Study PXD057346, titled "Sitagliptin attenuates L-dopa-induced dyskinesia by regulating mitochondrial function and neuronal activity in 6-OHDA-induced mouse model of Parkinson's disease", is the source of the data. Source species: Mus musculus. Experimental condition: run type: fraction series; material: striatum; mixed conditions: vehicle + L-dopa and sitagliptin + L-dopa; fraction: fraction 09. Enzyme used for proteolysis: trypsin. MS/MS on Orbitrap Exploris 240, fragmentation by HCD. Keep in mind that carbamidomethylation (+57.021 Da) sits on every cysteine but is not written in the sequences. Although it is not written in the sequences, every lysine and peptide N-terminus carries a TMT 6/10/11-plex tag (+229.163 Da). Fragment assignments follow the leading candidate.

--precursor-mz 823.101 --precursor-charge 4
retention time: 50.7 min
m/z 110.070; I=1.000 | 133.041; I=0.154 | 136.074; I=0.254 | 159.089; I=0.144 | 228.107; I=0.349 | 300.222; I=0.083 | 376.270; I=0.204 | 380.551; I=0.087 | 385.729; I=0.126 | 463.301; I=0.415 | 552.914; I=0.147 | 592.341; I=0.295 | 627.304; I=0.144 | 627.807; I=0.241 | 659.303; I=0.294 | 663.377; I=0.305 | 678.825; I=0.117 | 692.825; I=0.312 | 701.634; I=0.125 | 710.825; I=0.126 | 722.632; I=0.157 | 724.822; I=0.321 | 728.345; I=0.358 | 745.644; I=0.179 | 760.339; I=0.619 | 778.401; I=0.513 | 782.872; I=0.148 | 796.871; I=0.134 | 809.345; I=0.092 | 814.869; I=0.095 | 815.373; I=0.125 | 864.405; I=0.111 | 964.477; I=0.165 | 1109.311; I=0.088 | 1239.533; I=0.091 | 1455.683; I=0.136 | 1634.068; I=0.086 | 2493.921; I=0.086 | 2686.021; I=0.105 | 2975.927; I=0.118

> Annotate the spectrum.
376.270 [y1], 463.301 [y2], 592.341 [y3], 663.377 [y4], 778.401 [y5], 964.477 [y6], 1239.533 [y8], 659.303 [b8++], 724.822 [b9++], 760.339 [b10++], 552.914 [b11+++], 722.632 [b15+++], 1455.683 [b10-CH4SO], 110.070 [imm H], 133.041 [imm C(cam)], 136.074 [imm Y], 159.089 [imm W]

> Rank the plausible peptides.
FRQHM(+15.99)ENEMAHYACDCWDAESK, secure, 98%

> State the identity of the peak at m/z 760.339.
Peak m/z 760.339 -> b10++: the first 10 residues (FRQHMENEMA), charge 2+.

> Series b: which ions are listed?
b8, b9, b10, b11 and b15.

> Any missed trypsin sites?
The enzyme failed to cut after R2, giving a count of 1.

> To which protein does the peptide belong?
Glycine--tRNA ligase (Gars1, Q9CZD3), residues 419 to 440.